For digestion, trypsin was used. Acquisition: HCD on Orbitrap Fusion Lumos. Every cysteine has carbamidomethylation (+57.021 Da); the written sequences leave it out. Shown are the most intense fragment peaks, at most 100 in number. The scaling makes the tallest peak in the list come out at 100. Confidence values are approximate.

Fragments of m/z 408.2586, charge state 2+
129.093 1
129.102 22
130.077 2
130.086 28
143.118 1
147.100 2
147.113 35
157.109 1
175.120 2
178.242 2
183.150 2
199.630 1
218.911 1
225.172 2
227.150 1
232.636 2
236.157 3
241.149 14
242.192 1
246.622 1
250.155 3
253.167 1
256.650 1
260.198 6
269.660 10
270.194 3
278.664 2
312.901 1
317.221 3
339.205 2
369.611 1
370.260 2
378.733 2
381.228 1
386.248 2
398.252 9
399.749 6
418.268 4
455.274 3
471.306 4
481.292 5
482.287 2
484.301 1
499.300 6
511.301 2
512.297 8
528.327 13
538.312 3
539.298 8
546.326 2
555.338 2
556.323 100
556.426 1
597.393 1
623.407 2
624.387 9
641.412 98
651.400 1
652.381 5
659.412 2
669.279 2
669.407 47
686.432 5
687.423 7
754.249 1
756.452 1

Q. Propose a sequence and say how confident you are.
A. RIQTGIK
How sure: firm, 99%

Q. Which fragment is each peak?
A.
y1-H2O 129.102
y1-NH3 130.086
y1 147.113
b4-H2O^2+ 241.149
b4^2+ 250.155
b2-NH3 253.167
y2 260.198
b5-H2O^2+ 269.660
b2 270.194
b5^2+ 278.664
y3 317.221
a3 370.260
b3-NH3 381.228
b3 398.252
prec-NH3^2+ 399.749
y4 418.268
a4 471.306
b4-H2O 481.292
b4 499.300
a5 528.327
b5-H2O 538.312
b5-NH3 539.298
y5 546.326
b5 556.323
a6 641.412
b6-H2O 651.400
b6-NH3 652.381
y6 659.412
b6 669.407

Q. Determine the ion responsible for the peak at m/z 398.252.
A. m/z 398.252, ion b3, the first 3 residues (RIQ), charge 1+.